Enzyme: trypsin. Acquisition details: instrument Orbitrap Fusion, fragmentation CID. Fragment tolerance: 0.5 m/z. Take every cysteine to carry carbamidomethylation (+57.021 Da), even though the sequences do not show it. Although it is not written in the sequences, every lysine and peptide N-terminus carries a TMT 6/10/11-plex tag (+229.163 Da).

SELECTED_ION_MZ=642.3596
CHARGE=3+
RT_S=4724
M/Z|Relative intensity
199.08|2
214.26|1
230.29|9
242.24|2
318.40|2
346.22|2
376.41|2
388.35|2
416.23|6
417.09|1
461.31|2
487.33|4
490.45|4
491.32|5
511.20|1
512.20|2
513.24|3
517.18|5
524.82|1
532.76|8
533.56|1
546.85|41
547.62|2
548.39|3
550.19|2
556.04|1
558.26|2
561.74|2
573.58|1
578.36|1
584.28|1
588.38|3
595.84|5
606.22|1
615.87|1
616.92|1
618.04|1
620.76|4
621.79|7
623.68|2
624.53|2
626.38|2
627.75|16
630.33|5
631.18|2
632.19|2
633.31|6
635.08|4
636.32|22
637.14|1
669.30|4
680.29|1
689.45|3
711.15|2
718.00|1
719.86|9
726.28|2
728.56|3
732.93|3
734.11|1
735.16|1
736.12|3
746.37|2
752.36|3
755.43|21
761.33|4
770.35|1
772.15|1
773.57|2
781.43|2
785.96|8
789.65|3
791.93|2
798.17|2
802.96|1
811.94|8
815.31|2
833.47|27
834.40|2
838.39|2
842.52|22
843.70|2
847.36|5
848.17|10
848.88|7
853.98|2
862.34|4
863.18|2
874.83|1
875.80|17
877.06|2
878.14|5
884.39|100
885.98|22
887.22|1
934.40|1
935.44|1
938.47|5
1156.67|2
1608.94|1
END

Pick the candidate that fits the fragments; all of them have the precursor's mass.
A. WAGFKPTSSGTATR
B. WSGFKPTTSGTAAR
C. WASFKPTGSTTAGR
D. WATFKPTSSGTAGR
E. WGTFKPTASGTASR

Answer: D (WATFKPTSSGTAGR). The number of matched b and y ions is 12 for A, 7 for B, 10 for C, 21 for D and 9 for E.

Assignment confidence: high
Fragment assignments: b1 (416.23) | b1+i (417.09) | b2 (487.33) | b5²⁺ (546.85) | y6 (548.39) | b3 (588.38) | prec-H2O³⁺ (636.32) | y11²⁺ (669.30) | b8²⁺ (689.45) | y12²⁺ (719.86) | b9²⁺ (732.93) | y13²⁺ (755.43) | b10²⁺ (761.33) | b11²⁺ (811.94) | y9 (833.47) | y9+i (834.40) | b12²⁺ (847.36) | b13²⁺ (875.80)